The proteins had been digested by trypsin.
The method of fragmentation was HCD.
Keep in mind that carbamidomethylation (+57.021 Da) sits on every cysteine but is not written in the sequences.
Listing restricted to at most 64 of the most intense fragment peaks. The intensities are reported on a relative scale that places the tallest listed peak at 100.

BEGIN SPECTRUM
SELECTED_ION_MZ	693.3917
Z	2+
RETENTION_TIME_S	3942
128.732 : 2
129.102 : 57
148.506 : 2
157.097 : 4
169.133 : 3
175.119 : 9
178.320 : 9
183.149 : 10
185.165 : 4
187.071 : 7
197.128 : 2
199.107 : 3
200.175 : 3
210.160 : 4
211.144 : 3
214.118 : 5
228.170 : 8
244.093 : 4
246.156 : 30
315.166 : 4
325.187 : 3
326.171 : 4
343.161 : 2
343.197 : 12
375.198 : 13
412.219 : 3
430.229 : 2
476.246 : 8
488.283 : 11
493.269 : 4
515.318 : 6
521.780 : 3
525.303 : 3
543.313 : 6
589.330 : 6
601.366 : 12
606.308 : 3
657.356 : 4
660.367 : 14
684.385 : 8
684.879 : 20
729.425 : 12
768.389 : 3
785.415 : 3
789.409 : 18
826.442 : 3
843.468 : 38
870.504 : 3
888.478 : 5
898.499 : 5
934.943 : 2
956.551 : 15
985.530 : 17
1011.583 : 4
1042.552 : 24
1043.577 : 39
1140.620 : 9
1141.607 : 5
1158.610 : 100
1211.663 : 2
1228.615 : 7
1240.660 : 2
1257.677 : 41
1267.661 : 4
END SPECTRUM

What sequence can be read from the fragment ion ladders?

Precursor record: m/z 693.3917 | charge 2+ | neutral mass 1384.769 Da.

y fragments, read from the C-terminus, starting with one water and one proton (19.018):
y1 175.119: +156.101 = R
y2 246.156: +71.037 = A
y3 375.198: +129.042 = E
y4 488.283: +113.085 = L/I
y5 601.366: +113.083 = L/I
y6 729.425: +128.059 = Q
y7 843.468: +114.043 = N
y8 956.551: +113.083 = L/I
y9 1043.577: +87.026 = S
y10 1158.610: +115.033 = D
y11 1257.677: +99.067 = V
Difference between MH+ and the last y ion: 128.10 = K

b series, N-terminal residue first, counted from a proton (1.007):
b2 228.170: +227.163 = a gap that could be K + V
b3 343.197: +115.027 = D
b4 430.229: +87.032 = S
b5 543.313: +113.084 = L/I
b6 657.356: +114.043 = N
b7 785.415: +128.059 = Q
b8 898.499: +113.084 = L/I
b9 1011.583: +113.084 = L/I
b10 1140.620: +129.037 = E
b11 1211.663: +71.043 = A
Last b ion to whole peptide (MH+, less water): 156.10 = R

The matching sequence is KVDSLNQLLEAR, which has a calculated mass of 1384.767 Da. Caveat: nothing in these steps tells L from I.

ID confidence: near certain
Fragment annotation: [(175.119, "y1"), (200.175, "a2"), (210.160, "b2-H2O"), (211.144, "b2-NH3"), (228.170, "b2"), (246.156, "y2"), (315.166, "int SLN"), (325.187, "b3-H2O"), (326.171, "b3-NH3"), (343.197, "b3"), (375.198, "y3"), (412.219, "b4-H2O"), (430.229, "b4"), (488.283, "y4"), (515.318, "a5"), (525.303, "b5-H2O"), (543.313, "b5"), (601.366, "y5"), (657.356, "b6"), (684.385, "p-H2O²⁺"), (684.879, "p-NH3²⁺"), (729.425, "y6"), (768.389, "b7-NH3"), (785.415, "b7"), (826.442, "y7-NH3"), (843.468, "y7"), (870.504, "a8"), (898.499, "b8"), (956.551, "y8"), (1011.583, "b9"), (1043.577, "y9"), (1140.620, "b10"), (1158.610, "y10"), (1211.663, "b11"), (1240.660, "y11-NH3"), (1257.677, "y11")]